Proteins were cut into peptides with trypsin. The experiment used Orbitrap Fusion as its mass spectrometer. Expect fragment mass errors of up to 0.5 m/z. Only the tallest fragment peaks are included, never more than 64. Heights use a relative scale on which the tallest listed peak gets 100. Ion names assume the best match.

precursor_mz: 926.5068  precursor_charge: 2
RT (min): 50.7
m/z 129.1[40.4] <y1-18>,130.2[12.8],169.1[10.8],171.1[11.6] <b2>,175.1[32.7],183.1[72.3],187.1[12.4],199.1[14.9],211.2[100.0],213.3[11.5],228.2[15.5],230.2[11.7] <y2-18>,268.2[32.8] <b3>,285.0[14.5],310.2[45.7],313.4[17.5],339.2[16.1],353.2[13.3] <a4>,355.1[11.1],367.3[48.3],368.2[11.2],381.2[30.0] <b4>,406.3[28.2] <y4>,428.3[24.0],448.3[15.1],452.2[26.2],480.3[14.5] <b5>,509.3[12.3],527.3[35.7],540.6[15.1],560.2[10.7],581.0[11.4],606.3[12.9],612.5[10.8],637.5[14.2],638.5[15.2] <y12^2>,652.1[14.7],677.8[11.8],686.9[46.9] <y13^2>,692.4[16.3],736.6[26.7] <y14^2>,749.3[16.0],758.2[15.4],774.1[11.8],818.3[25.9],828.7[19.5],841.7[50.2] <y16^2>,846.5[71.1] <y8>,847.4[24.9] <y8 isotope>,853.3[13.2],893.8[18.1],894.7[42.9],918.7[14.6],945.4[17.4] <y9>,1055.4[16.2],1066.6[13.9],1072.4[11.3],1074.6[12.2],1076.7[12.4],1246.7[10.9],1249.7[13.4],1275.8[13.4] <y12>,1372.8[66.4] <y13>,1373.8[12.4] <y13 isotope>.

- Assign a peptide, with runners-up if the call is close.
  GIPIVPSDKVPVEDGTTK - almost certain

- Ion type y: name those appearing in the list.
  y4, y8, y9, y12, y13, y14 and y16.